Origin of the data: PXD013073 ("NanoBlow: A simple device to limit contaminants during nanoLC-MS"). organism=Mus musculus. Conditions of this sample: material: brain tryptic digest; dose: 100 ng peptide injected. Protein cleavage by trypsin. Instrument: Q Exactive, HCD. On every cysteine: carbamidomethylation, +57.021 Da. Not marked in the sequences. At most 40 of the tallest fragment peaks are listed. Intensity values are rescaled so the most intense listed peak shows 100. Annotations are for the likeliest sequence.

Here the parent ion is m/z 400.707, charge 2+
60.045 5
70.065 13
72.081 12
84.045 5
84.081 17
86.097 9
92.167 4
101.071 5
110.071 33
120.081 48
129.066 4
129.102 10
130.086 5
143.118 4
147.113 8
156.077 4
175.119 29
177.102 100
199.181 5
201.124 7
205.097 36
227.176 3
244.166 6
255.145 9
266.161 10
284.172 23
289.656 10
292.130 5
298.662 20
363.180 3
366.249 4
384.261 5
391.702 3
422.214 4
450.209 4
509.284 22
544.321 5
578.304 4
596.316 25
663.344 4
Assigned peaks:
- y1 +K, 147.113
- y2 +H, 284.172
- y4 +PQ, 509.284
- y4^2, 255.145
- y5 +S, 596.316
- y5^2, 298.662
- b2 +GF, 205.097
- b3 +S, 292.130
- y1-H2O, 129.102
- y1-NH3, 130.086
- y2-H2O, 266.161
- y5-H2O, 578.304
- y5-H2O^2, 289.656
- a2, 177.102
- precursor-H2O^2, 391.702
- int PQH, 363.180
- int SPQH, 450.209
- imm S, 60.045
- imm P, 70.065
- imm Q-NH3, 84.045
- imm K-NH3, 84.081
- imm Q, 101.071
- imm H, 110.071
- imm F, 120.081
Leading candidate: GFSPQHK [fairly high]
Modified residues: none
Elemental formula: C36H53N11O10
Matched intensity: 79%
From protein: Protein phosphatase 3 catalytic subunit alpha (Ppp3ca, P63328)
Residues: 460-466
Organism: Mus musculus
Neutral mass: 799.399 Da
Order not fixed by the main ion series: G1-F2, P4-Q5